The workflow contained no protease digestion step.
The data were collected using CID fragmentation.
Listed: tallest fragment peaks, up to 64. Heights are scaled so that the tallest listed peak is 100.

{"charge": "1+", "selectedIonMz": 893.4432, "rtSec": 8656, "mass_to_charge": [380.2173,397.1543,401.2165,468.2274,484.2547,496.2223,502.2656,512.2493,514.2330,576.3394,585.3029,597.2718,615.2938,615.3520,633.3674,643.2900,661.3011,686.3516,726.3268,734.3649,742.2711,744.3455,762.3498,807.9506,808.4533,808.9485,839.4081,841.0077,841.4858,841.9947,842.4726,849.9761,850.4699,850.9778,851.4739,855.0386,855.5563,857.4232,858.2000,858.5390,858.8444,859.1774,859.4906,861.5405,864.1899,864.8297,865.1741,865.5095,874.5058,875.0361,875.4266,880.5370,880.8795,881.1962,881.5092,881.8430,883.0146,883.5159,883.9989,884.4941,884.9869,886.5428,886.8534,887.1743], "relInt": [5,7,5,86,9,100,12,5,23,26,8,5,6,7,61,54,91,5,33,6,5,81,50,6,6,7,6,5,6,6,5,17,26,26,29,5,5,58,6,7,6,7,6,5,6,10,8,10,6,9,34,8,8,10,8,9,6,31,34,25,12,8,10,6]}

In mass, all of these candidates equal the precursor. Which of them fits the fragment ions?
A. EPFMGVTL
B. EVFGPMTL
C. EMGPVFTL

C
Matches (b and y ions) = 2 for A, 2 for B and 5 for C.

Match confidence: firm
Annotation:
380.2173 → y3
576.3394 → y5
514.2330 → b5
661.3011 → b6
762.3498 → b7
615.3520 → y6-H2O
397.1543 → b4-H2O
496.2223 → b5-H2O
643.2900 → b6-H2O
744.3455 → b7-H2O
875.4266 → precursor-H2O
401.2165 → GPVF internal